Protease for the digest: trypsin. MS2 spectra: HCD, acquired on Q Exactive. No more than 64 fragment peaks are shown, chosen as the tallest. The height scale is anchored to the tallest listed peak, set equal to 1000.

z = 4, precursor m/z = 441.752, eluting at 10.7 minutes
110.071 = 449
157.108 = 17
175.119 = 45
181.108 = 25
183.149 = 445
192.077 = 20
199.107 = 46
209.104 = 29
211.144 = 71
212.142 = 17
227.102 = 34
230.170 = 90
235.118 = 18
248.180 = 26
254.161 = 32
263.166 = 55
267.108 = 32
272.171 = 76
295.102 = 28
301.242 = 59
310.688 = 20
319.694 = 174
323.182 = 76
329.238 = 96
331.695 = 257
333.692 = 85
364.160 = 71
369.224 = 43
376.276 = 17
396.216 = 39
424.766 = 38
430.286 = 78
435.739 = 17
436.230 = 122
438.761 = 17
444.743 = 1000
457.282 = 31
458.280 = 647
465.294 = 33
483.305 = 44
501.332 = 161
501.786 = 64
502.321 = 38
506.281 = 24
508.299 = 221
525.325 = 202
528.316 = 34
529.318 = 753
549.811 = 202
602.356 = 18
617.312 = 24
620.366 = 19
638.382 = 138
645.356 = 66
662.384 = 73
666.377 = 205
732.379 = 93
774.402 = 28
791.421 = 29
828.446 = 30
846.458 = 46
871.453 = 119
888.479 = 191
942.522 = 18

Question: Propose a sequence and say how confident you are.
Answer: (+229.16)-VEAHPIPEHPRPR (0.99)

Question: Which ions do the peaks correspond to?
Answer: 444.743 y7^2, 529.318 b3, 458.280 b2, 110.071 immonium H, 183.149 internal PI-CO, 331.695 y5^2, 508.299 y4-NH3, 666.377 b4, 549.811 y9^2, 525.325 y4, 888.479 y7, 638.382 a4, 436.230 y7-NH3^2, 871.453 y7-NH3, 329.238 b1, 230.170 whole tag, 333.692 b4^2, 430.286 a2, 272.171 y2, 323.182 y5-NH3^2, 662.384 y5, 364.160 internal PEH, 211.144 internal PI, 645.356 y5-NH3, 301.242 a1, 263.166 y4^2, 199.107 internal PE-CO, 175.119 y1, 396.216 y6^2, 227.102 internal PE, 267.108 internal EH, 254.161 y2-H2O, 209.104 internal AH, 791.421 y6, 774.402 y6-NH3, 181.108 internal AH-CO, 617.312 internal PEHPR, 235.118 internal HP, 438.761 b6^2, 435.739 y7-H2O^2, 157.108 y1-H2O